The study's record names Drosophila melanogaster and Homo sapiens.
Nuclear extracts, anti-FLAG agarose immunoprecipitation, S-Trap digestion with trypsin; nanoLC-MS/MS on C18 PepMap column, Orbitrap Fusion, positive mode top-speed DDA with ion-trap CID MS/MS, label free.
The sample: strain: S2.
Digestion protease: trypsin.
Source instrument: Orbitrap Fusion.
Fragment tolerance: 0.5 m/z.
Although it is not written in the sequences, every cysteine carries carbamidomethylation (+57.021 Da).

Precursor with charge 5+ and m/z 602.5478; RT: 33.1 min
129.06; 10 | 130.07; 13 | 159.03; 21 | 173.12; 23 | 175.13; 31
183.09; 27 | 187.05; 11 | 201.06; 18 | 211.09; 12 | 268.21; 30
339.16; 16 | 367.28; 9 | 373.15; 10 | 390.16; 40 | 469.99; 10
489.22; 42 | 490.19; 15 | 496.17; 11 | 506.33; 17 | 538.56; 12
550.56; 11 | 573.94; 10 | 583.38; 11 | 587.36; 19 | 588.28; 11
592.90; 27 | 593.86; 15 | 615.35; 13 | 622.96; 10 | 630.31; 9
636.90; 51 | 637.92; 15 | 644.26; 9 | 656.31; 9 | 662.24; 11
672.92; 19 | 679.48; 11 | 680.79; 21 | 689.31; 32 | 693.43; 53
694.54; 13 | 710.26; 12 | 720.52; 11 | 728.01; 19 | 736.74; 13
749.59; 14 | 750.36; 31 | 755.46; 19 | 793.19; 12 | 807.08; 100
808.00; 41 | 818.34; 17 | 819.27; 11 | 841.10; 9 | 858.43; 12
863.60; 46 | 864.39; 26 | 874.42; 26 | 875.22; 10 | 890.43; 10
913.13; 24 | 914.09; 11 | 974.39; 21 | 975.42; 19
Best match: KGLVIDHCHLVILNIVPLGVESLVTNR
Posterior probability: 99%
Modified residues: only the fixed ones; Elemental formula: C135H230N38O37S; Calculated mass: 3007.7005 Da; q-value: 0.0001; Source protein: Protein asunder (Asun, Q9VEX5); Residues: 207-233; Residues the ladder does not order: K1-L10, P17-L18, G19-V20, S22-L23, T25-N26
Explained peaks:
129.06; 10 [?] | 130.07; 13 [?] | 159.03; 21 [?] | 173.12; 23 [?] | 175.13; 31 [y1]
183.09; 27 [?] | 187.05; 11 [?] | 201.06; 18 [?] | 211.09; 12 [?] | 268.21; 30 [?]
339.16; 16 [?] | 367.28; 9 [?] | 373.15; 10 [?] | 390.16; 40 [y3] | 469.99; 10 [?]
489.22; 42 [y4] | 490.19; 15 [y4 isotope] | 496.17; 11 [?] | 506.33; 17 [?] | 538.56; 12 [?]
550.56; 11 [?] | 573.94; 10 [?] | 583.38; 11 [?] | 587.36; 19 [b10++] | 588.28; 11 [?]
592.90; 27 [y11++] | 593.86; 15 [?] | 615.35; 13 [?] | 622.96; 10 [?] | 630.31; 9 [?]
636.90; 51 [b11++] | 637.92; 15 [?] | 644.26; 9 [?] | 656.31; 9 [?] | 662.24; 11 [?]
672.92; 19 [?] | 679.48; 11 [?] | 680.79; 21 [?] | 689.31; 32 [y6] | 693.43; 53 [b12++]
694.54; 13 [?] | 710.26; 12 [?] | 720.52; 11 [?] | 728.01; 19 [?] | 736.74; 13 [?]
749.59; 14 [?] | 750.36; 31 [b13++] | 755.46; 19 [?] | 793.19; 12 [?] | 807.08; 100 [b14++]
808.00; 41 [?] | 818.34; 17 [y7] | 819.27; 11 [y7 isotope] | 841.10; 9 [?] | 858.43; 12 [?]
863.60; 46 [b15++] | 864.39; 26 [?] | 874.42; 26 [?] | 875.22; 10 [?] | 890.43; 10 [?]
913.13; 24 [b16++] | 914.09; 11 [?] | 974.39; 21 [y9] | 975.42; 19 [?]